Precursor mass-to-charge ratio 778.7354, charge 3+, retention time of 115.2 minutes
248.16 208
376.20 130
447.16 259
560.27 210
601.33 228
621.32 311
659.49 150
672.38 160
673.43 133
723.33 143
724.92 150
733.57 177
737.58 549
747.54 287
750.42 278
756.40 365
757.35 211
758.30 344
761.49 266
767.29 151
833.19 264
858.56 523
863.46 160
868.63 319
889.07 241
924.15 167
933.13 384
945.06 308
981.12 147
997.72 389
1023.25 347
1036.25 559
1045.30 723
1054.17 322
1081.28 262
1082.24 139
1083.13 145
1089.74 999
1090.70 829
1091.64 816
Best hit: (tmt)-VTQATSNASNDM(ox)LPVITGNR
P(correct): 90%
Chemical formula: C93[13C]4H165N28[15N]O35S
Share of listed intensity explained: 31%
Bond coverage: 7 of 19
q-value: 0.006
Source protein: Inositol polyphosphate-4-phosphatase type I A (Inpp4a, D3Z230)
Protein positions: 746-765
Protein's organism: Mus musculus
Measured neutral mass: 2333.184 Da
Identified fragments: {"b9+": 1089.74, "b9+ isotope": 1090.70, "y7+": 756.40, "y14-H2O++": 750.42, "y4+": 447.16, "y17++": 889.07, "a4+": 601.33, "y7+ isotope": 757.35, "y5+": 560.27, "b12++": 733.57, "y6+": 659.49}

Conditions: Organism(s): Mus musculus. Peptides were generated by digestion with trypsin. Tandem mass spectra were obtained on Orbitrap Fusion Lumos by means of CID fragmentation. Low-resolution MS/MS; allow 0.5 m/z on fragment masses.